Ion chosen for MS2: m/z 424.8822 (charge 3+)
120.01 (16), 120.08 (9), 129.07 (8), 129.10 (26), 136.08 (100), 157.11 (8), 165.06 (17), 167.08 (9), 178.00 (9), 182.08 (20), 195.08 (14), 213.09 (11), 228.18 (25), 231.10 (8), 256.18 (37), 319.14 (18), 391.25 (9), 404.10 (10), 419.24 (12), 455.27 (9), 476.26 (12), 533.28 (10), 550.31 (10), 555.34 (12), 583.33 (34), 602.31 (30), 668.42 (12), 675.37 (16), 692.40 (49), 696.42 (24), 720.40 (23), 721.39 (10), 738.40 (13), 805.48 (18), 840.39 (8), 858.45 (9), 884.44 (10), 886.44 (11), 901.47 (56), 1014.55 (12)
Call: EELGQRLQHY
Match confidence: good
Modified residues: none | Calculated monoisotopic mass: 1271.6258 Da | Bonds covered: 4 of 9 | Protein's organism: Homo sapiens | Neutral mass: 1271.625 Da | Order not fixed by the main ion series: G4-Q8
Fragment annotation:
120.01 16 unassigned
120.08 9 unassigned
129.07 8 unassigned
129.10 26 unassigned
136.08 100 imm Y
157.11 8 unassigned
165.06 17 unassigned
167.08 9 unassigned
178.00 9 unassigned
182.08 20 y1
195.08 14 unassigned
213.09 11 unassigned
228.18 25 unassigned
231.10 8 a2
256.18 37 unassigned
319.14 18 y2
391.25 9 unassigned
404.10 10 unassigned
419.24 12 unassigned
455.27 9 LGQR internal
476.26 12 unassigned
533.28 10 unassigned
550.31 10 unassigned
555.34 12 unassigned
583.33 34 unassigned
602.31 30 unassigned
668.42 12 unassigned
675.37 16 unassigned
692.40 49 unassigned
696.42 24 unassigned
720.40 23 unassigned
721.39 10 unassigned
738.40 13 unassigned
805.48 18 unassigned
840.39 8 unassigned
858.45 9 unassigned
884.44 10 y7-NH3
886.44 11 unassigned
901.47 56 y7
1014.55 12 y8

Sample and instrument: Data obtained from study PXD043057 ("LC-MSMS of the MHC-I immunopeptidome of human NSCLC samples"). The analysed material came from Homo sapiens. The sample: material: lung tumor tissue; clinical group: non-small cell lung carcinoma; extract: MHC class I immunoprecipitation (W6/32), eluted peptides. Enzyme: none (no digestion step). Measurements were performed with orbitrap as the instrument.